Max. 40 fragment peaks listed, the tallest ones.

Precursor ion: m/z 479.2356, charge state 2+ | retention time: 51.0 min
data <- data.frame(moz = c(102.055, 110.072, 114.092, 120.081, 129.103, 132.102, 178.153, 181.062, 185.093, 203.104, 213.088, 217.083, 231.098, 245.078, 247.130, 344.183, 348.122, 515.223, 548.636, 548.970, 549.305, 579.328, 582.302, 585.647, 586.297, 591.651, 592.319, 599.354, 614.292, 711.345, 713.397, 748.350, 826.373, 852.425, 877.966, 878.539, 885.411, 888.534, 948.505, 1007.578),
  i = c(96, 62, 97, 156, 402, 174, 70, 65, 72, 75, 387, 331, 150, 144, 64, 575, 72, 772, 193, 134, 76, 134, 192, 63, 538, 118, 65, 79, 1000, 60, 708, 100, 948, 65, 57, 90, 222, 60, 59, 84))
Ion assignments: 102.055 -> imm. E, 114.092 -> y(1)-H2O, 132.102 -> y(1), 185.093 -> int(PD-CO), 213.088 -> int(PD), 217.083 -> a(2), 245.078 -> b(2), 247.130 -> y(2), 344.183 -> y(3), 515.223 -> b(4), 586.297 -> a(5), 599.354 -> y(5), 614.292 -> b(5), 711.345 -> b(6), 713.397 -> y(6), 826.373 -> b(7)
Call: DENRVPDL
Chance of being right: 99%
PTMs: none | Calculated mass: 956.4563 Da | Precursor error: +0.3 ppm | Cleavages seen: 6 of 7 | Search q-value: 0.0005 | From protein: Cullin-4A (CUL4A, Q13619) | Protein positions: 312-319 | Taxon: Homo sapiens | Observed mass: 956.457 Da

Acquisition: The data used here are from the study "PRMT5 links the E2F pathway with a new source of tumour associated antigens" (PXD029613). The biological material was derived from Homo sapiens. HLA class I complexes immunoprecipitated with W6/32 antibody, eluted with acetic acid, peptides separated on ProSwift RP-1S into two pooled fractions (even/odd), label-free, Orbitrap Fusion Lumos. Sample details: strain: HCT116; material: colon cancer cells. Prep note: protease digestion skipped. The mass spectrometer used for acquisition was Orbitrap Fusion Lumos.